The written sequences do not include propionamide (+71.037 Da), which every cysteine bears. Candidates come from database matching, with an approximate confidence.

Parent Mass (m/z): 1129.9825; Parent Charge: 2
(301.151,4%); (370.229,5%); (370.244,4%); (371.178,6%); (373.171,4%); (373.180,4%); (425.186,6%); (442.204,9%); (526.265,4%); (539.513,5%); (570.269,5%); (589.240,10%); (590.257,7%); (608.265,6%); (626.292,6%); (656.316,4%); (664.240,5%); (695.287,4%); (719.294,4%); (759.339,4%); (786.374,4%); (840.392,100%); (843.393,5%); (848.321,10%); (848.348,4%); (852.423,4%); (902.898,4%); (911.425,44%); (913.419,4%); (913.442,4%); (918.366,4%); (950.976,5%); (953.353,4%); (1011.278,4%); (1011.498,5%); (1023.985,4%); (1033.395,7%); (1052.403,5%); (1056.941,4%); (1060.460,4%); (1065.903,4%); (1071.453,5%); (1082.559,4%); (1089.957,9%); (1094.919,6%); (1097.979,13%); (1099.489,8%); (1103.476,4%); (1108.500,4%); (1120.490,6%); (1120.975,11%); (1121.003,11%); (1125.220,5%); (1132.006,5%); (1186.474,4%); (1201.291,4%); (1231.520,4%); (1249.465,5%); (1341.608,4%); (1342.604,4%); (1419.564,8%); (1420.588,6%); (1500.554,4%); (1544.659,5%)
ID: CPVAM(+15.99)EEADDTVAPSSTFCK
Estimated confidence: 90%
PTMs: oxidation on M5; Precursor error: -1.6 ppm; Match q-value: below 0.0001; Taxon: Homo sapiens; Precursor neutral mass: 2257.950 Da; Residues whose order the peaks leave open: C1-V3, E6-A8, D10-T11, P14-S15, S16-K20
Peak assignments:
y(5) 656.32
y(7) 840.39
y(8) 911.43
y(12) 1341.61
b(3) 371.18
b(4) 442.20
b(5) 589.24
b(8) 918.37
b(9) 1033.40
b(11) 1249.47
b(13) 1419.56
precursor-CH4SO(2+) 1097.98
precursor-H2O(2+) 1120.98
internal PSST 373.17
y(12) iso1 1342.60

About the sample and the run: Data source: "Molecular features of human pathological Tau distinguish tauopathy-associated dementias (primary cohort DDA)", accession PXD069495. The material is from Homo sapiens. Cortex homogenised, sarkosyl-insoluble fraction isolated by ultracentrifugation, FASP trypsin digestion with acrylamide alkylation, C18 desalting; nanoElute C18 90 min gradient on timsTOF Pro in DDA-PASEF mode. The sample: material: cerebral cortex; clinical group: chronic traumatic encephalopathy; extract: sarkosyl-insoluble fraction. Protease: trypsin. Spectra were acquired on timsTOF Pro.